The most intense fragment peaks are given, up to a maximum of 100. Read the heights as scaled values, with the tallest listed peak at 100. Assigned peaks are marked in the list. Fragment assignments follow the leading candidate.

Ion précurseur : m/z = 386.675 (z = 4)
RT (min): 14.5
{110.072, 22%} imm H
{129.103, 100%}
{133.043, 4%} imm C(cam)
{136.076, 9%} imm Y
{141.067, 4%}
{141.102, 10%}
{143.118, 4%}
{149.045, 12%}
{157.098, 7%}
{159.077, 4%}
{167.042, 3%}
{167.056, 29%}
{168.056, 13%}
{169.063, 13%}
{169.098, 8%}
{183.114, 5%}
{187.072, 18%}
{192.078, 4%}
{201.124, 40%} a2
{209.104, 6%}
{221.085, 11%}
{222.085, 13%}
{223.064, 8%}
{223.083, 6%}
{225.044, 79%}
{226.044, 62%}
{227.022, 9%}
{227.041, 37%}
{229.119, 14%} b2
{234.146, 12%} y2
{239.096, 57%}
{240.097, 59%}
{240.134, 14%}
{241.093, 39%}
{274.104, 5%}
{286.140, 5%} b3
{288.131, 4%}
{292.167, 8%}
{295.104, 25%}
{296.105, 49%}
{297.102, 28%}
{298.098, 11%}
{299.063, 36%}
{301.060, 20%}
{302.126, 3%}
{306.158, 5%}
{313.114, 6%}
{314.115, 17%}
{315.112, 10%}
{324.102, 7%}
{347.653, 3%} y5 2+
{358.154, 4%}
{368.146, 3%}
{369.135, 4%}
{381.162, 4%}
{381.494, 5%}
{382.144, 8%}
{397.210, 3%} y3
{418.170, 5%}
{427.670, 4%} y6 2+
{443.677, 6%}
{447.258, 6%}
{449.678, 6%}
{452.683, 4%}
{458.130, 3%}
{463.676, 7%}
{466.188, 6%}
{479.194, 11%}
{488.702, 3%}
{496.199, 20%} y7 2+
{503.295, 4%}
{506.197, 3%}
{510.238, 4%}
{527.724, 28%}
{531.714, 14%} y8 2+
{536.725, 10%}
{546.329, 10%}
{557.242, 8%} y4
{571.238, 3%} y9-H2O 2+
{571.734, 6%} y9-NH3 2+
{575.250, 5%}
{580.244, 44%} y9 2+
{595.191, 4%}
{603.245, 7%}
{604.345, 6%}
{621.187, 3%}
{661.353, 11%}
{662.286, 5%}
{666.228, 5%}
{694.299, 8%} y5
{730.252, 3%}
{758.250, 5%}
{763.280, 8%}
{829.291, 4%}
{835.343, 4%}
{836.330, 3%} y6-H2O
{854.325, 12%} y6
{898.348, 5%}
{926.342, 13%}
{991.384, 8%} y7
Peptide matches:
* VEGVPAHC[Carbamidomethyl]HC[Carbamidomethyl]YKS: 99%
Modified residues: carbamidomethylation on C8 and carbamidomethylation on C10
Formula: C65H98N20O20S2
Theoretical neutral mass: 1542.6708 Da
Intensity explained: 18%
Observed mass: 1542.671 Da
Residues whose order the peaks leave open: V1-E2, K12-S13

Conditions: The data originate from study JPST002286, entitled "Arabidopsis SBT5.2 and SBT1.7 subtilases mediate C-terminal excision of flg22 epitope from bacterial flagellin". The study sought Arabidopsis apoplastic proteases that cleave bacterial flagellin at the C-terminus of the flg22 epitope. Proteins secreted into submerged culture medium were separated by native two-dimensional electrophoresis, active gel pieces were found with a fluorescence-quenching substrate and identified by in-gel digestion proteomics. Flagellin digests made with medium from wild-type and subtilase mutant plants were compared, and the leaf apoplast proteome was compared with the submerged culture medium proteome. Sample details: organism: Arabidopsis thaliana; strain: Columbia; material: submerged culture medium; genotype: wild type; medium: B5 liquid medium with 1% sucrose; extract: Lys-C/trypsin digest. Enzymatic digestion was performed using trypsin. Acquisition details: instrument Q Exactive, fragmentation HCD.